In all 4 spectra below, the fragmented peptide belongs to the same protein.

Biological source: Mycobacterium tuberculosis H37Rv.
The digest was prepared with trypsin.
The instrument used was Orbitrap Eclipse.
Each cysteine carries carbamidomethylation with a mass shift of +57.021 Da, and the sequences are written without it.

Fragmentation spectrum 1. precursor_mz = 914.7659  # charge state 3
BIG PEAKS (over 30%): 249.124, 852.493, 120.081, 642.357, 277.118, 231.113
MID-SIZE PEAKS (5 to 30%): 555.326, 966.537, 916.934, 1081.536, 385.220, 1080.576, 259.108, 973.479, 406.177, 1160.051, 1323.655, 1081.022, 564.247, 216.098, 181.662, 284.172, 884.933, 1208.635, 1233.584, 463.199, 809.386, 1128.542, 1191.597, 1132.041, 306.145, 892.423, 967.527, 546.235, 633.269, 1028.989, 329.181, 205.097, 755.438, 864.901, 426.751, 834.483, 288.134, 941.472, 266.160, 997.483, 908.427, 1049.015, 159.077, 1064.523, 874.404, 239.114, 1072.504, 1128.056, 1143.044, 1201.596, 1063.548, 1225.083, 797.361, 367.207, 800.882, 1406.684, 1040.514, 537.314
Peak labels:
mz,ion
120.08,imm F
159.08,int GT
205.10,int FG
216.10,int SQ
239.11,int TH
249.12,a2+
259.11,b2-H2O+
266.16,y2-H2O+
277.12,b2+
284.17,y2+
288.13,int FGT-H2O
306.15,int FGT
329.18,int SQL
367.21,y3-H2O+
385.22,y3+
406.18,b3-H2O+
426.75,y8++
463.20,b4-H2O+
537.31,y5-H2O+
555.33,y5+
564.25,b5-H2O+
642.36,y6+
755.44,y7+
800.88,y14-NH3++
809.39,y14++
834.48,y8-H2O+
852.49,y8+
864.90,y15-NH3++
884.93,y16-CH4SO++
892.42,b8-H2O+
908.43,y16-NH3++
916.93,y16++
941.47,y17-CH4SO++
966.54,y9+
973.48,y17++
1028.99,y18-NH3++
1049.02,y19-CH4SO++
1063.55,y10-NH3+
1072.50,y19-NH3++
1080.58,y10+
1081.02,y19++
1128.06,y21-CH4SO++
1160.05,y21++
1191.60,y11-NH3+
1201.60,y22-CH4SO++
1208.64,y11+
1225.08,y22-NH3++
1233.58,y22++
1323.66,y12+
Peptide call: EFFGTSQLSQFM[+15.9949]DQNNPLSGLTHK - secure, 99%

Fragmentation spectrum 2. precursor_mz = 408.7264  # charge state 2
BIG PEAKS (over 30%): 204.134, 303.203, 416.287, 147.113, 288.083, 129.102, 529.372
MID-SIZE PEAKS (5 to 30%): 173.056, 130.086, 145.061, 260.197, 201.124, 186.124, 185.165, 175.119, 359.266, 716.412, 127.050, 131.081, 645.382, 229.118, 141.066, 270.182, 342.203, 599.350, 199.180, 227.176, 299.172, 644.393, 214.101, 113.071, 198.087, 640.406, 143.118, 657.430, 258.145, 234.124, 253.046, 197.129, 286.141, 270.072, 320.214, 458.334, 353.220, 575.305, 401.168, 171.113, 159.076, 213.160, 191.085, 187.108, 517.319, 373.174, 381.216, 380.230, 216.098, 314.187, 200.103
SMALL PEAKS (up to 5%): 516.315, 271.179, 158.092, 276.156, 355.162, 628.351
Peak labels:
mz,ion
129.10,y1-H2O+
130.09,y1-NH3+
145.06,a2+
147.11,y1+
173.06,b2+
185.17,int LV-CO
186.12,y2-H2O+
187.11,y2-NH3+
199.18,int IL-CO
201.12,int DI-CO
204.13,y2+
213.16,int LV
227.18,int IL
229.12,int DI
270.07,b3-H2O+
270.18,int LVG
286.14,int GDI
288.08,b3+
303.20,y3+
314.19,y6-NH3++
342.20,int DIL
373.17,a4+
401.17,b4+
416.29,y4+
529.37,y5+
644.39,y6+
Peptide call: DGDILVGK - secure, 99%

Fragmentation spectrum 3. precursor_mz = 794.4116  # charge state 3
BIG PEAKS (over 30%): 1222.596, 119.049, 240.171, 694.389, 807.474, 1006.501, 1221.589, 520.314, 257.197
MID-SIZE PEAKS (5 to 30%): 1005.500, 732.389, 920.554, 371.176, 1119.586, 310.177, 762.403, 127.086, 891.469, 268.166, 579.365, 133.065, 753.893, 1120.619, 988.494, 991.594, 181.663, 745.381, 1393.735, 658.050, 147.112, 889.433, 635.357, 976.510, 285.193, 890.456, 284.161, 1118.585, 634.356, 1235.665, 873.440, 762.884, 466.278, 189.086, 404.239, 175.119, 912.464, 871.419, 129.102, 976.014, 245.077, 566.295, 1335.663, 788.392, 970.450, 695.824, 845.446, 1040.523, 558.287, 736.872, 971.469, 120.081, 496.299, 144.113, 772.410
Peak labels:
mz,ion
129.10,y1-H2O+
147.11,y1+
189.09,b2+
284.16,b3-H2O+
404.24,y6++
466.28,y3+
496.30,y8++
579.37,y4+
694.39,y5+
695.82,b13++
788.39,b7+
807.47,y6+
845.45,y15-H2O++
871.42,b8-H2O+
889.43,b8+
920.55,y7+
971.47,b9-NH3+
976.01,y17++
976.51,y17++ iso1
988.49,b9+
991.59,y8+
1040.52,y18++
1120.62,y9+
1235.67,y10+
1393.74,y12+
Peptide call: STLEKDNTVGTDEALLDIYRK - secure, 99%

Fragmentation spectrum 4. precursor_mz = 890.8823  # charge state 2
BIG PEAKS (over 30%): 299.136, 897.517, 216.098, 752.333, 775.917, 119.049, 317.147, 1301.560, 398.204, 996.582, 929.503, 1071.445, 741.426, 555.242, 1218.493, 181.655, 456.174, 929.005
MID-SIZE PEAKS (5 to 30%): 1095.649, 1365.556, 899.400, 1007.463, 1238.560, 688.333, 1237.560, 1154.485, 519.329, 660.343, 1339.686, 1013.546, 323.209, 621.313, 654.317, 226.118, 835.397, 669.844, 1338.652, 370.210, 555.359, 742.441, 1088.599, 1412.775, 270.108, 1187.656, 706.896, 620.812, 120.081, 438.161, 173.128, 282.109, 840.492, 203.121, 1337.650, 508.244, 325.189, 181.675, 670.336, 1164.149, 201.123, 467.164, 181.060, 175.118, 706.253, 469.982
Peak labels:
mz,ion
120.08,imm F
216.10,b2+
299.14,b3-H2O+
317.15,b3+
398.20,b4-H2O+
508.24,y4+
688.33,y6-CH4SO+
752.33,y6+
835.40,y7-CH4SO+
899.40,y7+
1071.45,y9+
1154.49,y10-CH4SO+
1218.49,y10+
1301.56,y11-CH4SO+
1365.56,y11+
Peptide call: SQTVFM[+15.9949]GDFPM[+15.9949]MTEK - probable, 90%; or SQTVFM[+15.9949]GDFPMM[+15.9949]TEK - outside chance, 10%
The site of the modification is ambiguous.

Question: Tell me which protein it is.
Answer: DNA-directed RNA polymerase subunit beta (rpoB, P9WGY9).

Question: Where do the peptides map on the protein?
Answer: SQTVFMGDFPMMTEK (149-163), STLEKDNTVGTDEALLDIYRK (260-280), EFFGTSQLSQFMDQNNPLSGLTHK (429-452), DGDILVGK (798-805).

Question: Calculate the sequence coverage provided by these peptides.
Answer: Sequence coverage: 68/1178 residues, 6%.